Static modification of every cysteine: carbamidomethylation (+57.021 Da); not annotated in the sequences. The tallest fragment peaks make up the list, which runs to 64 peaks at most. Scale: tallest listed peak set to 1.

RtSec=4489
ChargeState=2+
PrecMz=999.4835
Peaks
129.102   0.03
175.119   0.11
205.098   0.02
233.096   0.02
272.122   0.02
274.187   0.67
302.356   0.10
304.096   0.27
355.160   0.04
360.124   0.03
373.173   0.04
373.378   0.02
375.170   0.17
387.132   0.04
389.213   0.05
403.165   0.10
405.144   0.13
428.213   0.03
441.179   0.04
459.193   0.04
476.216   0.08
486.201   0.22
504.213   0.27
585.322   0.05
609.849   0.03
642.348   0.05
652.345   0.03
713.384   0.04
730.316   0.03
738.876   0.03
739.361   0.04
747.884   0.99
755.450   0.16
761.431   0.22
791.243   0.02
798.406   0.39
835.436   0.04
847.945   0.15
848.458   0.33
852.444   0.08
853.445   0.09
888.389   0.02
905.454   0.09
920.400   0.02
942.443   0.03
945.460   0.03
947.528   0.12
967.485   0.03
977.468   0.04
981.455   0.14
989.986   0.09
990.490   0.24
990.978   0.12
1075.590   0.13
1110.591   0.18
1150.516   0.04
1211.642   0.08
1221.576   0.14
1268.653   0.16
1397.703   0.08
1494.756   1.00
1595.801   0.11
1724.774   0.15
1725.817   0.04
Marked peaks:
m/z 1494.756: y13
m/z 747.884: y13²⁺
m/z 274.187: y2
m/z 798.406: y14²⁺
m/z 848.458: y7
m/z 504.213: b5
m/z 304.096: b3
m/z 990.490: p-H2O²⁺
m/z 761.431: y6
m/z 486.201: b5-H2O
m/z 1110.591: y9
m/z 375.170: a4
m/z 1268.653: y11
m/z 1724.774: b16
m/z 847.945: y15²⁺
m/z 990.978: p-NH3²⁺
m/z 947.528: y8
m/z 1595.801: y14
m/z 175.119: y1
m/z 403.165: b4
m/z 905.454: y16²⁺
m/z 1211.642: y10
m/z 476.216: a5
m/z 1397.703: y12
m/z 389.213: y3
m/z 739.361: y13-NH3²⁺
m/z 373.173: int. GDVT
m/z 1150.516: b11
m/z 730.316: b7
m/z 738.876: y13-H2O²⁺
m/z 272.122: int. GDV
Candidates: {"MGDVTPEGTYVSPFKDVR": 0.99}
Error: -2.0 ppm; Bonds covered: 14 of 17; Protein: Peroxisomal acyl-coenzyme A oxidase 3 (ACOX3, O15254); Location: 277-294; Species: Homo sapiens; Observed mass: 1996.952 Da; Stretches of unproven order: M1-G2, P13-K15

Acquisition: The sample under study is from Homo sapiens. The sample was digested using trypsin. The fragments were produced by HCD.